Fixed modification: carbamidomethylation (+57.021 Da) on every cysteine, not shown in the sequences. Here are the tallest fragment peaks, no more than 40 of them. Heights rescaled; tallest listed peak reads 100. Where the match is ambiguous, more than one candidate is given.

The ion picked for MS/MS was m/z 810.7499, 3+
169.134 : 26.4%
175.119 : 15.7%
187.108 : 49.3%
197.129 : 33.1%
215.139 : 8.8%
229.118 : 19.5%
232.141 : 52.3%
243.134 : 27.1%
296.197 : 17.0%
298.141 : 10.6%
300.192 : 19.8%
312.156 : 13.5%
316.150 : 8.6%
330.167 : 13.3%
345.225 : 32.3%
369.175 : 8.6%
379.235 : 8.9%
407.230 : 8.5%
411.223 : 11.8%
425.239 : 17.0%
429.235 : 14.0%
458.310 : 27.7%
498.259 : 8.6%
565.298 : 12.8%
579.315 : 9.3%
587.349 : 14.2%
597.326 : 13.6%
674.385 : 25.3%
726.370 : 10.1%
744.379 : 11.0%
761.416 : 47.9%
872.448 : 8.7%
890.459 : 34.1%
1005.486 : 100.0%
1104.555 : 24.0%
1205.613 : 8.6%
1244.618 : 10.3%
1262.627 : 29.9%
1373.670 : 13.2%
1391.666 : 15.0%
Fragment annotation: [(1005.486, "y9"), (232.141, "y2"), (187.108, "b2"), (761.416, "y7"), (890.459, "y8"), (197.129, "internal PV"), (345.225, "y3"), (1262.627, "y12"), (458.310, "y4"), (243.134, "internal LE"), (169.134, "internal PV-CO"), (674.385, "y6"), (1104.555, "y10"), (300.192, "b3"), (229.118, "internal VE"), (296.197, "internal PVV"), (425.239, "internal VEPV"), (175.119, "y1"), (1391.666, "y13"), (587.349, "y5"), (429.235, "b4"), (597.326, "b6-H2O"), (312.156, "internal LES-H2O"), (330.167, "internal LES"), (411.223, "b4-H2O"), (744.379, "b7"), (298.141, "internal ESV-H2O"), (1244.618, "y12-H2O"), (726.370, "b7-H2O"), (215.139, "internal LE-CO"), (872.448, "y8-H2O"), (1205.613, "y11"), (498.259, "b5-H2O"), (316.150, "internal ESV")]
Peptide: SVLESVEPVVEGTVDESSEIIGR
Confidence: 0.99
Alternatives: -
Elemental formula: C103H172N26O41; Matched intensity: 93%; Bonds covered: 17 of 22

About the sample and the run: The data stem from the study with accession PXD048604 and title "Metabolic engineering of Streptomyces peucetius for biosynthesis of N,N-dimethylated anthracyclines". The analysed material came from Streptomyces peucetius subsp. caesius. The proteins had been digested by trypsin. Note that the data were acquired on Q Exactive HF with HCD fragmentation.